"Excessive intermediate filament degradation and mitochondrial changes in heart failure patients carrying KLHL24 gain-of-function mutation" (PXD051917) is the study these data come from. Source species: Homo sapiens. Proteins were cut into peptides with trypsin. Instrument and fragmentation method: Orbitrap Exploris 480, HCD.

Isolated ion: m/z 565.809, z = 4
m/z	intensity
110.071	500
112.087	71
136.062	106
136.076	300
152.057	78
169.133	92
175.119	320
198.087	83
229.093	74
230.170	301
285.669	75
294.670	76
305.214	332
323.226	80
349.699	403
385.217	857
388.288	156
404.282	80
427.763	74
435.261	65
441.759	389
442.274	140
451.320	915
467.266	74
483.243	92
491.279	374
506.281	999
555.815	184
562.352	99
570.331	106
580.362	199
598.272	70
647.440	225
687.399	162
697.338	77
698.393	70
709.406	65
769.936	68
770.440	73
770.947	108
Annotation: 451.320 y1 +K[TMTpro], 580.362 y2 +E, 709.406 y3 +E, 442.274 b1 +[TMTpro]-H, 570.331 b2 +Q, 285.669 b2^2+, 698.393 b3 +Q, 349.699 b3^2+, 385.217 b4^2+ +A, 441.759 b5^2+ +L, 506.281 b6^2+ +E, 555.815 b7^2+ +V, 562.352 y2-H2O, 229.093 internal NN, 110.071 immonium H, 305.214 cleaved tag
Likeliest peptide: [TMTpro]-HQQALEVVNNNEEK[TMTpro]
How sure: 99%
Other candidates: none found
Monoisotopic mass: 2259.2105 Da; Share of listed intensity explained: 63%; Cleavages seen: 10 of 13; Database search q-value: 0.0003; From protein: Secernin-3 (SCRN3, Q0VDG4); Location: 353-366; Taxon: Homo sapiens